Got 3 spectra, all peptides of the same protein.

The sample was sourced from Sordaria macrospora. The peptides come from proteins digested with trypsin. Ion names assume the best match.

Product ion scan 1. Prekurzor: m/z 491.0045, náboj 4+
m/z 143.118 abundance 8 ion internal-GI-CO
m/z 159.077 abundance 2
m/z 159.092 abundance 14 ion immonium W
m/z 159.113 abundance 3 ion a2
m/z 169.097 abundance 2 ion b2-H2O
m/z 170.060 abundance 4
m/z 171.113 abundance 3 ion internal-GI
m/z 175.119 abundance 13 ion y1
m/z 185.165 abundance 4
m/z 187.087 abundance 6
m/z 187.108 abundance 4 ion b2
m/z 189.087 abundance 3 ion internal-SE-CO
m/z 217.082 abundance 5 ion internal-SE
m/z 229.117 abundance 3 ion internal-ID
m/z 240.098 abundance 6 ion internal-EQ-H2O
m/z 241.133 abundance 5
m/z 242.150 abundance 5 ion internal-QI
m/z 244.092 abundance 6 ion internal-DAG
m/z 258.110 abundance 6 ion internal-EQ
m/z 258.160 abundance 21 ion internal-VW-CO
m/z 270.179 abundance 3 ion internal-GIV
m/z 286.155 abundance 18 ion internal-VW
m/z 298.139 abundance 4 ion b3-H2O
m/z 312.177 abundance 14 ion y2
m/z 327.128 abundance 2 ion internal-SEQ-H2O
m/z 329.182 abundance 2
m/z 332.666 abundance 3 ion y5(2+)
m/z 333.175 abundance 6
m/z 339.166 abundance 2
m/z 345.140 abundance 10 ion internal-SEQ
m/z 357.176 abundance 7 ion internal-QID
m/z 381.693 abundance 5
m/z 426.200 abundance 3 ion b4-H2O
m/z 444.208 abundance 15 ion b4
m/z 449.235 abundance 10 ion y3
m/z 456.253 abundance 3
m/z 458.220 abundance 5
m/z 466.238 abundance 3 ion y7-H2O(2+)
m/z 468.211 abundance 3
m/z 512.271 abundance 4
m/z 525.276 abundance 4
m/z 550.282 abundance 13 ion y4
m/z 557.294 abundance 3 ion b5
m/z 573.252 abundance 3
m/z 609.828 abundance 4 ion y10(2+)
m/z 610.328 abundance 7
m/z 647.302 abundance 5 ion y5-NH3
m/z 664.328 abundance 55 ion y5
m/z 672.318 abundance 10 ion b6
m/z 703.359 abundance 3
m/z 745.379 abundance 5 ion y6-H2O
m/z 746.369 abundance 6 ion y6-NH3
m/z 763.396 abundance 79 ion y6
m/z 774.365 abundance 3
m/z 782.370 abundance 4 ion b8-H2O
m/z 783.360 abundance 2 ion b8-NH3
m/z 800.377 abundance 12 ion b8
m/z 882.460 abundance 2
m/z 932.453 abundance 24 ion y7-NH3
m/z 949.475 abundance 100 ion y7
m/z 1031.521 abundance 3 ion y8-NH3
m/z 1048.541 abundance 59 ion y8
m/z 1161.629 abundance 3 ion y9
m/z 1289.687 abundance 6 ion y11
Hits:
#1 VSEQIDAGIVWVNTHHR (99%)

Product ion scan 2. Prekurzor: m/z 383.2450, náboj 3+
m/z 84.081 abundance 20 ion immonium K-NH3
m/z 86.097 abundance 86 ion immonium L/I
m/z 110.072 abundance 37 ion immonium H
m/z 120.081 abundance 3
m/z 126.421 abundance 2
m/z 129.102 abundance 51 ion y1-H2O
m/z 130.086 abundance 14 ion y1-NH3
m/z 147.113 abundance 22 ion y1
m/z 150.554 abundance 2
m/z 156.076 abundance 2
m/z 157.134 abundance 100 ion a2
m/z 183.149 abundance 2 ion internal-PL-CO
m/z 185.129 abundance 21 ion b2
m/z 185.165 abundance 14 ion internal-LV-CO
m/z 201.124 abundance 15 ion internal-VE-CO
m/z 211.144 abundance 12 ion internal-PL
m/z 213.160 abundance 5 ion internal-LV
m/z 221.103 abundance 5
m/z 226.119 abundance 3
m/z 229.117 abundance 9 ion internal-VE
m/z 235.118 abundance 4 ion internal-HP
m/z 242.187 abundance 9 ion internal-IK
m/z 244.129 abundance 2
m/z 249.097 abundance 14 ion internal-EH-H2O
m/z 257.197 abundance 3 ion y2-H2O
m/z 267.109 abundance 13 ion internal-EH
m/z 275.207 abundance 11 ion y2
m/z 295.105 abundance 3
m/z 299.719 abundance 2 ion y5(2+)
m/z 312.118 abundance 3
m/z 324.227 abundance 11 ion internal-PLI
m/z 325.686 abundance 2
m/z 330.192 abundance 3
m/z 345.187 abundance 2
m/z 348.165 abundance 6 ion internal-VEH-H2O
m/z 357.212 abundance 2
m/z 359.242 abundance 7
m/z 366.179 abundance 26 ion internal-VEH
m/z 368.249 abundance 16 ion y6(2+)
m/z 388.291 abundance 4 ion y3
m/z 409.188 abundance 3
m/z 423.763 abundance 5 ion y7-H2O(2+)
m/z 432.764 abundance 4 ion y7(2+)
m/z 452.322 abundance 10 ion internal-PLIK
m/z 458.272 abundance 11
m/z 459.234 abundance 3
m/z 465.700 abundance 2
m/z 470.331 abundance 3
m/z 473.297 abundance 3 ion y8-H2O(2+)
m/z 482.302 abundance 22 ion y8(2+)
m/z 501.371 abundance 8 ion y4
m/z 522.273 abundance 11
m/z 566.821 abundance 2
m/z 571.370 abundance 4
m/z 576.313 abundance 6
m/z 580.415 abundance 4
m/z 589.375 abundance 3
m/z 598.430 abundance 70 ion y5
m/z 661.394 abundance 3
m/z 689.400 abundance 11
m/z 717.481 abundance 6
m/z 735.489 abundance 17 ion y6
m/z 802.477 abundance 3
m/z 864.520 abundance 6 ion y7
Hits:
#1 ALVEHPLIKK (99%)

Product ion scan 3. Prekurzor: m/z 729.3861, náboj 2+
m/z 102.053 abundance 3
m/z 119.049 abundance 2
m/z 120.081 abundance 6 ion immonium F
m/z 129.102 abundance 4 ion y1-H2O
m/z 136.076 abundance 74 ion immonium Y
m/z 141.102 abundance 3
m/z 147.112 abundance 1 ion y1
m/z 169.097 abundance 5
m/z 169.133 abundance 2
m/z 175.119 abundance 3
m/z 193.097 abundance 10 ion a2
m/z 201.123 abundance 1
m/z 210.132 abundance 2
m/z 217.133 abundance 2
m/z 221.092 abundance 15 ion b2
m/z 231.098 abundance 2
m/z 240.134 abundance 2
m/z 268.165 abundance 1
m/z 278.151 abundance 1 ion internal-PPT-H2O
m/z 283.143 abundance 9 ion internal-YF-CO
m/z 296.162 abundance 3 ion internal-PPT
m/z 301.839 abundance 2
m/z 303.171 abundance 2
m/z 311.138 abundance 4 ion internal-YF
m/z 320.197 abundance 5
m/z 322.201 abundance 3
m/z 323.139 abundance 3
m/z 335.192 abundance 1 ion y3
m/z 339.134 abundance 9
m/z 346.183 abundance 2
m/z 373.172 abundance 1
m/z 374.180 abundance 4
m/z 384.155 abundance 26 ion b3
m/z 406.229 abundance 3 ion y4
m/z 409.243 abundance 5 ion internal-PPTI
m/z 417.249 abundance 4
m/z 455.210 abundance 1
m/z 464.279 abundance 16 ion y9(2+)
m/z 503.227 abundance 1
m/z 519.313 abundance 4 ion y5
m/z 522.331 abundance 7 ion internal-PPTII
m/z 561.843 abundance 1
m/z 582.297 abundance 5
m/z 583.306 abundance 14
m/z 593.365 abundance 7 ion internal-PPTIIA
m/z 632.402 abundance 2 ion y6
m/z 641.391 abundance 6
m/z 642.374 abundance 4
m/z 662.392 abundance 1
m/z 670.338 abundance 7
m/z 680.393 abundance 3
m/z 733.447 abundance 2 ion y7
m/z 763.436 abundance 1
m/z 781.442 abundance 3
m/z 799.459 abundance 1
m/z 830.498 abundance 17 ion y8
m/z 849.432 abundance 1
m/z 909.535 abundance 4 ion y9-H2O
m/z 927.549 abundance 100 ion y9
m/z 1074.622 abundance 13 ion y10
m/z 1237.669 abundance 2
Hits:
#1 GYYFPPTIIASTK (99%)

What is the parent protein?
aldehyde dehydrogenase (NAD(+)) (SMACR_01396, A0A8S8ZVP3).

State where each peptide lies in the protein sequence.
ALVEHPLIKK (213-222), GYYFPPTIIASTK (372-384), VSEQIDAGIVWVNTHHR (442-458).

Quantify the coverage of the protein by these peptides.
The peptides cover 40 of the 518 residues, i.e. 8%.